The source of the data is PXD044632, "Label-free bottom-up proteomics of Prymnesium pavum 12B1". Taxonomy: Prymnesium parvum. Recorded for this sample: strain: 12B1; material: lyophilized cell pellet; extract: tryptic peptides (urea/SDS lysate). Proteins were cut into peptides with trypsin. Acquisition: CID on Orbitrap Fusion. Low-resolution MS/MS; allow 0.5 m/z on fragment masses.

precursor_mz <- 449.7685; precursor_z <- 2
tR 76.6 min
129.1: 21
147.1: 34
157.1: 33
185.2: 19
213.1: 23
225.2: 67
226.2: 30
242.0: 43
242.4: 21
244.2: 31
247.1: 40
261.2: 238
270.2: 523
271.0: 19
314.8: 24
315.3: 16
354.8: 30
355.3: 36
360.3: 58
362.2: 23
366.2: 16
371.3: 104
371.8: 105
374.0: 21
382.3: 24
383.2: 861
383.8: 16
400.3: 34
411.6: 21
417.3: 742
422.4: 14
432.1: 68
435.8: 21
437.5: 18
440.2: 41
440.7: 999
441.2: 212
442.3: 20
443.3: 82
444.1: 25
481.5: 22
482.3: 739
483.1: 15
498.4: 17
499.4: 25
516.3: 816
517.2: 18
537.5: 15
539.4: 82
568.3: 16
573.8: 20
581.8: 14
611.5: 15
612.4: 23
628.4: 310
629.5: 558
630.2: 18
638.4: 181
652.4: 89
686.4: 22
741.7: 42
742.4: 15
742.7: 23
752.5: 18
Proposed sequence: [+27.9949]-QLLVGVNK
Confidence in the match: highly likely
Close rivals: -
Mods: formylation on the N-terminus
Molecular formula: C40H71N11O12
Error: -6.6 ppm
Matched intensity: 78%
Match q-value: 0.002
Source protein: Tr-type G domain-containing protein (AB1Y20_019518, A0AB34JRC3)
Location: 156-163
Taxon: Prymnesium parvum
Precursor neutral mass: 897.522 Da
Residues the ladder does not order: none
Peak assignments:
147.1 y1+
157.1 b1+
244.2 y2-NH3+
261.2 y2+
270.2 b2+
355.3 a3+
360.3 y3+
371.8 y7++
383.2 b3+
400.3 y4-NH3+
417.3 y4+
440.7 parent-H2O++
482.3 b4+
499.4 y5-NH3+
516.3 y5+
517.2 y5+ M+1
539.4 b5+
612.4 y6-NH3+
629.5 y6+
638.4 b6+